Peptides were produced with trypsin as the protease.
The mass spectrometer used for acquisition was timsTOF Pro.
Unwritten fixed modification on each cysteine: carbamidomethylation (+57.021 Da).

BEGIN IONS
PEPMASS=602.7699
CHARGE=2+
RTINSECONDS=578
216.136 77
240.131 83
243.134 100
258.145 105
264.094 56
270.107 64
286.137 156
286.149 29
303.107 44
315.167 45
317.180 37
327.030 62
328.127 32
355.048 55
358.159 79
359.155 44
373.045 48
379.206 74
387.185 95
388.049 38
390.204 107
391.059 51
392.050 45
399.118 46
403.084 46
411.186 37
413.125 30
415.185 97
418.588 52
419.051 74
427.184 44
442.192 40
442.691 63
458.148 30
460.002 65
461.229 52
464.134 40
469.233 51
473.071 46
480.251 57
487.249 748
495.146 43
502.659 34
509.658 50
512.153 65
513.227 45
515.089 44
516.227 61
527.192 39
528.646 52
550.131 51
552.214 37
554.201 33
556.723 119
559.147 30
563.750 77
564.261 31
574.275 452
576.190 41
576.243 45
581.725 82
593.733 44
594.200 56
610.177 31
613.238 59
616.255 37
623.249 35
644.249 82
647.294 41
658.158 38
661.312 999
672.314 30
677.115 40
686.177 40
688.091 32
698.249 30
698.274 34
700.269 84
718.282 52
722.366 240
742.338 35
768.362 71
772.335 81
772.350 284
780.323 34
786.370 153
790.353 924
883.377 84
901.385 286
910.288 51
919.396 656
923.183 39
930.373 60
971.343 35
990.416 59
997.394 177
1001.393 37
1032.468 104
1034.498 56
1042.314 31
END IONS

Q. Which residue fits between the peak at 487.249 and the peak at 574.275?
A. With a residue mass of 87.032, serine (S) matches the gap of 87.026.

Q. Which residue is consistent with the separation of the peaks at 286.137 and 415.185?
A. The step is 129.048; glutamate (E) has residue mass 129.043 and matches it.

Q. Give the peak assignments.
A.
m/z 390.204: y4
m/z 487.249: y5 +P
m/z 574.275: y6 +S
m/z 661.312: y7 +S
m/z 790.353: y8 +E
m/z 919.396: y9 +E
m/z 1032.468: y10 +L
m/z 286.137: b3 +GDL
m/z 415.185: b4 +E
m/z 718.282: b7 +ESS
m/z 1001.393: b10 +PGE
m/z 315.167: y3-H2O
m/z 469.233: y5-H2O
m/z 772.350: y8-H2O
m/z 901.385: y9-H2O
m/z 613.238: b6-H2O
m/z 700.269: b7-H2O
m/z 258.145: a3
m/z 387.185: a4
m/z 243.134: int LE
m/z 358.159: int DLE

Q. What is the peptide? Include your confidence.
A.
#1 GDLEESSPGEGK, 99%

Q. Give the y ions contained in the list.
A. y4, y5, y6, y7, y8, y9 and y10.